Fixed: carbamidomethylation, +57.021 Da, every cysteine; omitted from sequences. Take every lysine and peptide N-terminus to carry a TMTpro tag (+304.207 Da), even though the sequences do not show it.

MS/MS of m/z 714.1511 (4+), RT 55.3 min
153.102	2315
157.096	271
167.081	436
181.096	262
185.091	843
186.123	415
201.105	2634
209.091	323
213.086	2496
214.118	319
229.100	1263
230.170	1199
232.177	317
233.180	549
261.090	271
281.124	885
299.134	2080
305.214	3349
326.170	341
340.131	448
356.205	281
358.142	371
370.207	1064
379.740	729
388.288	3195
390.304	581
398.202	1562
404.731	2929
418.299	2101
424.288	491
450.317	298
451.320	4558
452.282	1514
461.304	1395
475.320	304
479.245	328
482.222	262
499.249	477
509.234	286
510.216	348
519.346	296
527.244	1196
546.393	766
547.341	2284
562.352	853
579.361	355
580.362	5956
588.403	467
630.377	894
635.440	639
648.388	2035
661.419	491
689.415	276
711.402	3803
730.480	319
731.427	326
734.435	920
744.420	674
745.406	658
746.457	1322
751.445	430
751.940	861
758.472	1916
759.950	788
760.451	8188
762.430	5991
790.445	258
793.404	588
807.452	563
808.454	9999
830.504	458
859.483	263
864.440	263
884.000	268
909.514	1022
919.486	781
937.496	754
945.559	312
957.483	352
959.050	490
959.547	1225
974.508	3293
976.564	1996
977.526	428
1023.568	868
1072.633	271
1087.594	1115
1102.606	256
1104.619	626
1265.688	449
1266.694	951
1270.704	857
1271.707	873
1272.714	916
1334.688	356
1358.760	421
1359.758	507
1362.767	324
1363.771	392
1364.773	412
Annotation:
157.096: int. PS-CO
167.081: int. PS-H2O
185.091: int. PS
186.123: int. NV-CO
201.105: int. PM-CO
213.086: int. PD
214.118: int. NV
229.100: int. PM
261.090: int. ME
281.124: int. PSN-H2O
299.134: int. PSN
305.214: tag ion
326.170: int. PDI
340.131: int. EPM-H2O
356.205: y3 2+
358.142: int. EPM
390.304: a1
398.202: int. PSNV
404.731: y4 2+
418.299: b1
451.320: y1
519.346: a2
527.244: int. PSNVE
546.393: int. IK
547.341: b2
562.352: y2-H2O
580.362: y2
630.377: b3-H2O
648.388: b3
661.419: int. DIK
711.402: y3
730.480: int. IKPS
734.435: a4
744.420: b4-H2O
745.406: b4-NH3
751.445: b8-H2O 2+
751.940: b8-NH3 2+
758.472: int. PDIK
760.451: b8 2+
762.430: b4
790.445: y4-H2O
808.454: y4
859.483: b5
884.000: y10 2+
909.514: b11 2+
919.486: y5-H2O
937.496: y5
957.483: b6-NH3
959.050: b12 2+
974.508: b6
1023.568: b13 2+
1087.594: b7
1334.688: y9
Potential peptides: {"LETNPDIKPSNVEPMEK": "almost certain, 99%"}
Precursor error: -0.8 ppm
Explained intensity: 73%
Bond coverage: 14 of 16
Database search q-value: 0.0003
From protein: Guanine nucleotide-binding protein-like 3 (GNL3, Q9BVP2)
Residues: 92-108
Precursor neutral mass: 2852.575 Da
Stretches of unproven order: P9-N11

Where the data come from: Organism: Homo sapiens. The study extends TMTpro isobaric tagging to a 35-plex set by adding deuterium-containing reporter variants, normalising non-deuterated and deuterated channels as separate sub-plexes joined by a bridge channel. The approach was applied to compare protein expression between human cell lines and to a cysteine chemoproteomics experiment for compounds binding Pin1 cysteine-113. Sample conditions: material: cells. For digestion, trypsin was used. These are HCD spectra.